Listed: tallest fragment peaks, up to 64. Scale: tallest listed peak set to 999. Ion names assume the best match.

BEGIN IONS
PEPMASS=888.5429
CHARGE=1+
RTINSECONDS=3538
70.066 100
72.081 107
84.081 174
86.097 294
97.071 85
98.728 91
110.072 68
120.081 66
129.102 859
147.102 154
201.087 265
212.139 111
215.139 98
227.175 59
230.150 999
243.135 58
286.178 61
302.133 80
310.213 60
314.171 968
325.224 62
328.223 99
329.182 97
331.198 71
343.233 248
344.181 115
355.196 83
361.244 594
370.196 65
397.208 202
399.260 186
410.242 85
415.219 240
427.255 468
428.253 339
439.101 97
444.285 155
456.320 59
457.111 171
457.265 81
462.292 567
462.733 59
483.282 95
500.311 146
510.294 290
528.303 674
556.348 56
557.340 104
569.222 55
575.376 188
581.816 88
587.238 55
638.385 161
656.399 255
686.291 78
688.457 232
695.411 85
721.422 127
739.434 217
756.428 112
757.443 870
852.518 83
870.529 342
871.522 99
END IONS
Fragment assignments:
361.244	y3+ +KTL
462.292	y4+ +T
575.376	y5+ +L
688.457	y6+ +L
201.087	b2+ +AE
314.171	b3+ +L
427.255	b4+ +L
528.303	b5+ +T
656.399	b6+ +K
757.443	b7+ +T
215.139	y2-H2O+
343.233	y3-H2O+
444.285	y4-H2O+
510.294	b5-H2O+
638.385	b6-H2O+
739.434	b7-H2O+
286.178	a3+
399.260	a4+
500.311	a5+
870.529	p-H2O+
212.139	TK-H2O internal
227.175	LL internal
230.150	TK internal
243.135	EL internal
310.213	LLT-H2O internal
328.223	LLT internal
331.198	TKT internal
456.320	LLTK internal
457.265	ELLT internal
84.081	immonium K-NH3
86.097	immonium L/I
Best hit: AELLTKTL
Certainty: 99%
Modified residues: none
Calculated monoisotopic mass: 887.5328 Da
Bonds covered: 6 of 7
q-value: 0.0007
Protein: G/T mismatch-specific thymine DNA glycosylase (TDG, Q13569)
Organism: Homo sapiens
Residues whose order the peaks leave open: A1-E2

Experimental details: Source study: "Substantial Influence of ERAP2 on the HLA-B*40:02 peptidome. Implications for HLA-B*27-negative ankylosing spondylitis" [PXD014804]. organism=Homo sapiens. HLA class I peptides immunopurified from 1x10^9 cells with W6/32 antibody, eluted with 1% TFA, 5 kDa filtered; Reprosil C18-Aqua capillary column, 180 min 7-40% acetonitrile gradient, Q Exactive Plus data-dependent MS/MS. Experimental condition: strain: HMy2.C1R transfected with HLA-B*40:02; material: B lymphoblastoid cells; extract: HLA class I-bound peptides (W6/32 immunoaffinity, acid elution). Enzyme: none (no digestion step). Dissociation method: HCD.